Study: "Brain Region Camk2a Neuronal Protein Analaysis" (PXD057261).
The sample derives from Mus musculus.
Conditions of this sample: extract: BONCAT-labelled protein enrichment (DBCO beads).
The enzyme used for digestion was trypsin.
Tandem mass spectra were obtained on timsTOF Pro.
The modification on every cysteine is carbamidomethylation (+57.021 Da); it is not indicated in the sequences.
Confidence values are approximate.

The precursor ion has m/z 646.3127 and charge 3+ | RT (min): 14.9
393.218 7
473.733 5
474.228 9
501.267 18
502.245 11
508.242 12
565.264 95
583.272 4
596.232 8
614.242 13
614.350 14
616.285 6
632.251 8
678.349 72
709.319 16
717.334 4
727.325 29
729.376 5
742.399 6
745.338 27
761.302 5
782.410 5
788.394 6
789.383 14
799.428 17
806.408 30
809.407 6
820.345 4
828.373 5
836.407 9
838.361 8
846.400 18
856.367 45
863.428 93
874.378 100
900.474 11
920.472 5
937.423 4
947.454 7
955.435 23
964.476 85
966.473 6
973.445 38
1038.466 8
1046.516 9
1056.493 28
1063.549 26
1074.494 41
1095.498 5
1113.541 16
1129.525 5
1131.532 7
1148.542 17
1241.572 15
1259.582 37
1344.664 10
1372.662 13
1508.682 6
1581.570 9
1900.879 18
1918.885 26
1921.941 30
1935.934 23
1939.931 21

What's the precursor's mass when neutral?
Result 1935.916 Da; calc: (m/z − 1.00728) × 3.

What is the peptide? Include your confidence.
EDKDGSLEVTGQLGDVM(ox)K
Assignment confidence: confident, 99%
Next best: none

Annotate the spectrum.
b8 = 874.378, y5 = 565.264, y8 = 863.428, y9 = 964.476, y6 = 678.349, b8-H2O = 856.367, b10 = 1074.494, b9 = 973.445, b12 = 1259.582, y7 = 806.408, b7-H2O = 727.325, b10-H2O = 1056.493, b7 = 745.338, y10 = 1063.549, b9-H2O = 955.435, y5-CH4SO = 501.267, y8-NH3 = 846.400, y8-CH4SO = 799.428, b12-H2O = 1241.572, y7-NH3 = 789.383, y6-CH4SO = 614.350, b6-H2O = 614.242, b13 = 1372.662, y4 = 508.242, y9-CH4SO = 900.474, a13 = 1344.664, y9-NH3^2 = 474.228, y10-NH3 = 1046.516, b6 = 632.251, y3 = 393.218, y9-NH3 = 947.454, y7-H2O = 788.394, y9-H2O^2 = 473.733